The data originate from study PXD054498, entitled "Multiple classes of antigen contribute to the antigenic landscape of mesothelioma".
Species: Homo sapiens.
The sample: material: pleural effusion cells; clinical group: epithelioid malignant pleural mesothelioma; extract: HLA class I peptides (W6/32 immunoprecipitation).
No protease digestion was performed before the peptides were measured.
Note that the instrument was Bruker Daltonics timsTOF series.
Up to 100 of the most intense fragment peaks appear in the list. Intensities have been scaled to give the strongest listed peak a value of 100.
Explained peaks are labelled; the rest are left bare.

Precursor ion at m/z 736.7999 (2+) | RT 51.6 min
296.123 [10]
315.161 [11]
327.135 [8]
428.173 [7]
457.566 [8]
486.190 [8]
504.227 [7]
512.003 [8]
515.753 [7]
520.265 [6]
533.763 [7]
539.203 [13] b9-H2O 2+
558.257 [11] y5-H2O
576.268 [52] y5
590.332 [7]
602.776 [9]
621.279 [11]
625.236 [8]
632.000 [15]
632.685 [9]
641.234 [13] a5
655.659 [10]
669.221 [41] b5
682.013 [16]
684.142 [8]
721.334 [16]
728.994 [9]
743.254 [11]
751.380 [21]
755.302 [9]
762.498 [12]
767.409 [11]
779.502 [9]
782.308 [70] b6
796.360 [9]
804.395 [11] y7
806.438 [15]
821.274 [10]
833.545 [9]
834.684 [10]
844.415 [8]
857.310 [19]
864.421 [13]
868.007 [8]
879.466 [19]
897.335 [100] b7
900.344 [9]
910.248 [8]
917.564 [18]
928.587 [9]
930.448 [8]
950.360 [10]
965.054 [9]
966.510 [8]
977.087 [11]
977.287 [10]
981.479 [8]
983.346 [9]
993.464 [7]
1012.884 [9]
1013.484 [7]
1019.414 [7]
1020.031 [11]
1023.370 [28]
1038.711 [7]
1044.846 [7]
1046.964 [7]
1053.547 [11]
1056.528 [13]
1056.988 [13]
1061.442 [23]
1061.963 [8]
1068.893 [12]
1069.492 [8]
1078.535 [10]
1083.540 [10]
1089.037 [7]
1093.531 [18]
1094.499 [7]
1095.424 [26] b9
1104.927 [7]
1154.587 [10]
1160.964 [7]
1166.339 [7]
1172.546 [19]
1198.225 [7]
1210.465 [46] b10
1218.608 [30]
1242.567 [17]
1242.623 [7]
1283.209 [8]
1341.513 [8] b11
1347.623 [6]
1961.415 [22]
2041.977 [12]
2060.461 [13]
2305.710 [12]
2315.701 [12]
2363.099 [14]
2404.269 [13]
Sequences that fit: {"HDDDWIDPTDML": 0.99}
Modifications: none
Theoretical neutral mass: 1471.5926 Da
Mass error: -5.0 ppm
Explained intensity: 29%
Bond coverage: 6 of 11
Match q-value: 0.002
Species: Homo sapiens
Neutral mass: 1471.585 Da
Order not fixed by the main ion series: H1-W5, P8-T9